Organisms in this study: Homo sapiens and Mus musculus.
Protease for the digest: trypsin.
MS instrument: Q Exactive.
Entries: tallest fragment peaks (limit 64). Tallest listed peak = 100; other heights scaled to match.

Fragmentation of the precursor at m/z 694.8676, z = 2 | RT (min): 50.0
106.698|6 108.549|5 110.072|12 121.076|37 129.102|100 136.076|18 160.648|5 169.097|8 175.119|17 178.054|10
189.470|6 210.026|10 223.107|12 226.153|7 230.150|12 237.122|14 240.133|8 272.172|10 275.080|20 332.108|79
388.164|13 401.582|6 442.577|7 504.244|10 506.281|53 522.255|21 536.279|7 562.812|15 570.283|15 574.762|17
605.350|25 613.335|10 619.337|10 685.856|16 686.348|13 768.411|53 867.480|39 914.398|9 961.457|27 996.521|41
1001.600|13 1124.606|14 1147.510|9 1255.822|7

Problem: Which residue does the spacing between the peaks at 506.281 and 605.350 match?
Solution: The step is 99.069; valine (V) has residue mass 99.068 and matches it.

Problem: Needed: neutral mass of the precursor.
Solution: Taking the proton mass 1.00728 off the m/z and then multiplying by 2 gives 1387.721 Da.

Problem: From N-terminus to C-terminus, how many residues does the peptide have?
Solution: Residue count: 11.

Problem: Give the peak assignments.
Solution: 175.119 y1 +R, 272.172 y2 +P, 506.281 y4 +PH, 605.350 y5 +V, 768.411 y6 +Y, 867.480 y7 +V, 996.521 y8 +E, 562.812 y9++ +K, 613.335 y10++ +T, 522.255 b4, 504.244 b4-H2O, 237.122 a2, 685.856 prec-H2O++, 686.348 prec-NH3++, 230.150 internal TK, 110.072 immonium H, 136.076 immonium Y

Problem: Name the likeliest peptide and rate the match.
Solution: YTKEVYVPHPR
Posterior probability: 0.99

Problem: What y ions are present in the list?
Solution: y1, y2, y4, y5, y6, y7, y8, y9 and y10.